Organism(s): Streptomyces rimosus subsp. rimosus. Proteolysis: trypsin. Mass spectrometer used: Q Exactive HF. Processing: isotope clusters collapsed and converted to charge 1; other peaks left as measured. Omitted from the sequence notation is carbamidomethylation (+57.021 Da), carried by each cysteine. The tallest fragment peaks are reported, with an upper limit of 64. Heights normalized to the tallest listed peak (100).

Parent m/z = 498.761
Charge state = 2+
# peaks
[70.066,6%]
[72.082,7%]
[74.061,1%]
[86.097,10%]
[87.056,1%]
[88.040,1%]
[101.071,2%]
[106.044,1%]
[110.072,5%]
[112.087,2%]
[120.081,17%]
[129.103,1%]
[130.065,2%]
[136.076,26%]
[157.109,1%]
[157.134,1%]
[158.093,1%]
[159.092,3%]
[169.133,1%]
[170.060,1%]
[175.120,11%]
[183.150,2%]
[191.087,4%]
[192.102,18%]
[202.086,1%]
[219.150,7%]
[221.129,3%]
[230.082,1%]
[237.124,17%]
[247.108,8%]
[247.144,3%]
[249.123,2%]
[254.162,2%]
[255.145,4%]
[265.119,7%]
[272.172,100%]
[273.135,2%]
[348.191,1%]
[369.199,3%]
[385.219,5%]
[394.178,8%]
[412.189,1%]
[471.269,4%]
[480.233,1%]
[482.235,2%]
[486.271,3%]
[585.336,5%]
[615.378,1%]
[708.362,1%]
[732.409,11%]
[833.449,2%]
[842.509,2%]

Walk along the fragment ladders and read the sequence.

The precursor, m/z 498.761 with charge state 2+, has neutral mass 995.507 Da.

Reading the y ions from the C-terminus, with water plus a proton (19.018) as the start:
y1 175.120: +156.102 = R
y2 272.172: +97.052 = P
y4 486.271: +214.099 = a gap that fits D + V (order open)
y5 585.336: +99.065 = V
y6 732.409: +147.073 = F
y7 833.449: +101.040 = T
From the last y ion to the intact peptide (MH+): 163.07 = Y

b-ion series, N-terminus onward, starting at 1.007 (a proton):
b2 265.119: +264.112 = a gap that fits T + Y (order open)
b3 412.189: +147.070 = F

Together the steps give YTFV[214.099]PR, with each open stretch written as its mass.

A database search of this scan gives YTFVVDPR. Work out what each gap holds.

- VD: calculated 214.095, observed 214.099
Its calculated mass is 995.508 Da, and the precursor gives 995.507.

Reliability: 0.99
Fragment matches:
70.066: imm P
72.082: imm V
74.061: imm T
88.040: imm D
112.087: imm R-NH3
120.081: imm F
136.076: imm Y
157.109: y1-H2O
158.093: y1-NH3
175.120: y1
219.150: int FV-CO
221.129: int TF-CO
237.124: a2
247.108: b2-H2O
247.144: int FV
249.123: int TF
254.162: y2-H2O
255.145: y2-NH3
265.119: b2
272.172: y2
348.191: int TFV
394.178: b3-H2O
412.189: b3
486.271: y4
585.336: y5
732.409: y6
833.449: y7